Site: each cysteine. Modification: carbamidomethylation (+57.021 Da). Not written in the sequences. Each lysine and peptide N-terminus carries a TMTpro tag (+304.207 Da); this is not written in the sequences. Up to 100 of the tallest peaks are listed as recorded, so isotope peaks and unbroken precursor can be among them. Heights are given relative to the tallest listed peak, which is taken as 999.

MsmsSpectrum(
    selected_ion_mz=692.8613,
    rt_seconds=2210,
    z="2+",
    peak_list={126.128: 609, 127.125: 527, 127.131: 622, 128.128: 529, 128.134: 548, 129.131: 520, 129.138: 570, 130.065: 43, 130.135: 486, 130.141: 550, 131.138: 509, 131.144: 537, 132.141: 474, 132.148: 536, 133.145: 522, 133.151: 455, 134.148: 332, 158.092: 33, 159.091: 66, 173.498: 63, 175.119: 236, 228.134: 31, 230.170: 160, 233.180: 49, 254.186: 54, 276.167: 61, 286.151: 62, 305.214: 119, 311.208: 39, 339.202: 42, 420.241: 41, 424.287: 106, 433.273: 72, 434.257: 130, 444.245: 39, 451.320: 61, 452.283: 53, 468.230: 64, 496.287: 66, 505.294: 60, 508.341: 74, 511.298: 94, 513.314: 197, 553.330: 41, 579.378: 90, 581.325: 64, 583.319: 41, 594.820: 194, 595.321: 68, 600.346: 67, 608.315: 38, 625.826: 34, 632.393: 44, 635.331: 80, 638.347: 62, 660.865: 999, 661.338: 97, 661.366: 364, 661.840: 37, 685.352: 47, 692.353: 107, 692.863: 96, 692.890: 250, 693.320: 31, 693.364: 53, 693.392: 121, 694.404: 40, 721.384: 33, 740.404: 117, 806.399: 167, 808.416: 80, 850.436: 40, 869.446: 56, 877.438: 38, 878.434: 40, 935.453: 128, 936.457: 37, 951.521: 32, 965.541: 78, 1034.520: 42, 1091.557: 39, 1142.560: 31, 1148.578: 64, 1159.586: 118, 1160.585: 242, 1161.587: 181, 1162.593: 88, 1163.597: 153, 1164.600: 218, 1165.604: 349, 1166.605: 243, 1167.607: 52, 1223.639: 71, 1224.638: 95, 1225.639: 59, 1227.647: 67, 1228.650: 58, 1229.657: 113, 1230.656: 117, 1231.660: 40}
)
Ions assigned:
  175.119 y1+ +R
  513.314 y4+ +PLQ
  600.346 y5+ +S
  452.283 b1+ +F
  581.325 b2+ +E
  638.347 b3+ +G
  158.092 y1-NH3+
  286.151 y2-NH3+
  496.287 y4-NH3+
  583.319 y5-NH3+
  740.404 y7-CH4SO+
  869.446 y8-CH4SO+
  721.384 b4-CH4SO+
  808.416 b5-CH4SO+
  424.287 a1+
  553.330 a2+
  660.865 p-CH4SO++
  692.863 p++
  305.214 tag ion
  126.128 tag reporter
  127.125 tag reporter
  127.131 tag reporter
  128.128 tag reporter
  128.134 tag reporter
  129.131 tag reporter
  129.138 tag reporter
  130.135 tag reporter
  130.141 tag reporter
  131.138 tag reporter
  131.144 tag reporter
  132.141 tag reporter
  132.148 tag reporter
  133.145 tag reporter
  133.151 tag reporter
  134.148 tag reporter
  661.366 p-CH4SO++ M+1
  693.364 p++ M+1
Proposed peptide: FEGM[+15.9949]SPLQR
Confidence: very likely, 90%
PTMs: oxidation on M4
Mass error: -4.4 ppm
Explained intensity: 67%
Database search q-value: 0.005
Protein: BolA-like protein 1 (Bola1, A0A8I6AAH7)
Organism: Rattus norvegicus
Precursor neutral mass: 1383.708 Da
Residues whose order the peaks leave open: P6-Q8

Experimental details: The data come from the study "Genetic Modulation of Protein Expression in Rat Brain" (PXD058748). Sample from Rattus norvegicus. The sample: material: whole brain. Cleaved with trypsin. Data were collected with HCD fragmentation on Orbitrap Fusion.